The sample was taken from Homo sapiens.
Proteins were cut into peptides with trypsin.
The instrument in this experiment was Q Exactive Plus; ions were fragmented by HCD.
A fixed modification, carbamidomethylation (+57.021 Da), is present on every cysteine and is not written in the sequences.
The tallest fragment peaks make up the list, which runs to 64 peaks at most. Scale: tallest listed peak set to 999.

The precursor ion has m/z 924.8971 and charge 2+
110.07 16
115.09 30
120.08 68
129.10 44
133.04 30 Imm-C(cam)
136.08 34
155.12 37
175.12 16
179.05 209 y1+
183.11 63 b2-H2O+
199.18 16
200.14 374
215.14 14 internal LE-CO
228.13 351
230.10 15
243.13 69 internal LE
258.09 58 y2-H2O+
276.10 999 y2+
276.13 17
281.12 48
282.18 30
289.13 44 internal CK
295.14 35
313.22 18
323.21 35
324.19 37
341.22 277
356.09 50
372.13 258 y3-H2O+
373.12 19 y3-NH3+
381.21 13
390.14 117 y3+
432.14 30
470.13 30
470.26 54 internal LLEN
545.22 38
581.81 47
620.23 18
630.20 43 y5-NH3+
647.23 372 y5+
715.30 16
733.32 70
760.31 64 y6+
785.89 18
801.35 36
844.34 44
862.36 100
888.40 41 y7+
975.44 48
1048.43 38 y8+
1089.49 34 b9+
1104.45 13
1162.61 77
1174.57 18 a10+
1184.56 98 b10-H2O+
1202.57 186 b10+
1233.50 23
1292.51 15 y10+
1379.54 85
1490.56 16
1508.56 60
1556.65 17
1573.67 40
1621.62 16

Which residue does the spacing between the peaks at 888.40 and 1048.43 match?
The gap is 160.03, which matches cysteine (C) with carbamidomethylation, residue mass 160.03.

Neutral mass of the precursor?
From (m/z − 1.00728) × 2 we get 1847.780 Da.

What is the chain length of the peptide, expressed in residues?
Number of residues: 15.

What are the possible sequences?
1. SLLENEDCKLPCNPC: 99%